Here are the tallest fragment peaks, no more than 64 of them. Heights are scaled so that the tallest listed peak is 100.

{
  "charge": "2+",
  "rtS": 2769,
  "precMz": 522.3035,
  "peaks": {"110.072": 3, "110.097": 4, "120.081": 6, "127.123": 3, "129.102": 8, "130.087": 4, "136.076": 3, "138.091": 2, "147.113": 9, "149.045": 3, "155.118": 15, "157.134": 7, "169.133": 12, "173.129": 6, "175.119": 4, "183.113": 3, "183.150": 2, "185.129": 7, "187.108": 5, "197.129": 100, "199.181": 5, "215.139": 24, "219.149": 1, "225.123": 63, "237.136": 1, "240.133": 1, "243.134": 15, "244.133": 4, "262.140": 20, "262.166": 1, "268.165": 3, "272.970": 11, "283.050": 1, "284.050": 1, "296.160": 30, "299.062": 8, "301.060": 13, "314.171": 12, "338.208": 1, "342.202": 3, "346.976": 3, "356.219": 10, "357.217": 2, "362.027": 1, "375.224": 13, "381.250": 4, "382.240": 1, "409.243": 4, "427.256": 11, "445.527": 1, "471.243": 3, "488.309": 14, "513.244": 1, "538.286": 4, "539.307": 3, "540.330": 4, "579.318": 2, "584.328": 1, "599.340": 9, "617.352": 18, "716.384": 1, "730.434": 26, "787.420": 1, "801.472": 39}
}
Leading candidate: (ac)-SLAIELLDK
Probability: 99%
Other contenders: nothing close
Modified residues: acetylation on the N-terminus
Theoretical neutral mass: 1042.5910 Da
Share of listed intensity explained: 59%
Bonds covered: 7 of 8
Protein match: Mitogen-activated protein kinase kinase kinase kinase 3 (MAP4K3, Q8IVH8)
Location: 280-288
Precursor neutral mass: 1042.592 Da
Order not fixed by the main ion series: S1-L2
Peak identities:
- y1 +K, 147.113
- y2 +D, 262.140
- y3 +L, 375.224
- y4 +L, 488.309
- y5 +E, 617.352
- y6 +I, 730.434
- y7 +A, 801.472
- b2 +(ac)-SL, 243.134
- b3 +A, 314.171
- b4 +I, 427.256
- y1-H2O, 129.102
- y1-NH3, 130.087
- y3-H2O, 357.217
- y5-H2O, 599.340
- b2-H2O, 225.123
- b3-H2O, 296.160
- b4-H2O, 409.243
- b5-H2O, 538.286
- a2, 215.139
- int. LA-CO, 157.134
- int. LA, 185.129
- int. IEL-H2O, 338.208
- int. LLD, 342.202
- int. IEL, 356.219
- int. ELLD, 471.243

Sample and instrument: organism=Homo sapiens. Proteins were cut into peptides with trypsin. Which fragmentation method? HCD.